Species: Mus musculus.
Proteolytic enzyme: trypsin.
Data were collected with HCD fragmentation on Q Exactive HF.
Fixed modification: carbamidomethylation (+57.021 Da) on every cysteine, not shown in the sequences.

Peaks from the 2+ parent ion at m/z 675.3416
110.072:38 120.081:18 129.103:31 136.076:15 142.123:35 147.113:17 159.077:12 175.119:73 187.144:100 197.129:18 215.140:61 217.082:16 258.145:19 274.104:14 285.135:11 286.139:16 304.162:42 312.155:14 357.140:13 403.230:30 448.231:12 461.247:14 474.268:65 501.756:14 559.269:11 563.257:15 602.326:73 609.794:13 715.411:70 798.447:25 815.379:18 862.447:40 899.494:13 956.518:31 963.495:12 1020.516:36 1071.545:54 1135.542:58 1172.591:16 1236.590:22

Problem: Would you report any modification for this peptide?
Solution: Yes, it has oxidation on M6.

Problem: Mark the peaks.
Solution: {"int. GT": 159.08, "y1": 175.12, "a2": 187.14, "b2-18": 197.13, "b2": 215.14, "int. TD": 217.08, "int. TDG": 274.10, "y2": 304.16, "b3-18": 312.16, "y3": 403.23, "y4": 474.27, "y9-18(2+)": 501.76, "y10-18(2+)": 559.27, "y5": 602.33, "y11-18(2+)": 609.79, "y6": 715.41, "y7-64": 798.45, "y7": 862.45, "y8-64": 899.49, "y9-64": 956.52, "y8": 963.50, "y9": 1020.52, "y10-64": 1071.55, "y10": 1135.54, "y11-64": 1172.59, "y11": 1236.59}

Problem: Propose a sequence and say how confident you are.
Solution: {"ITDGTM[Oxidation]LQAVER": 0.99}

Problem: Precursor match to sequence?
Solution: Taking 675.3401 as the calculated m/z, the error equals +2.2 ppm.

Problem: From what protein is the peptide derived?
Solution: Coatomer subunit gamma-2 (Copg2, Q9QXK3), residues 131 to 142.

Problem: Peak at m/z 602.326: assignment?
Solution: m/z 602.326 is y5: the last 5 residues (QAVER), charge 1+.

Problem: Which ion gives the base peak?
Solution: Ion: a2. m/z: 187.144. Corresponds to the first 2 residues (IT), charge 1+, minus CO.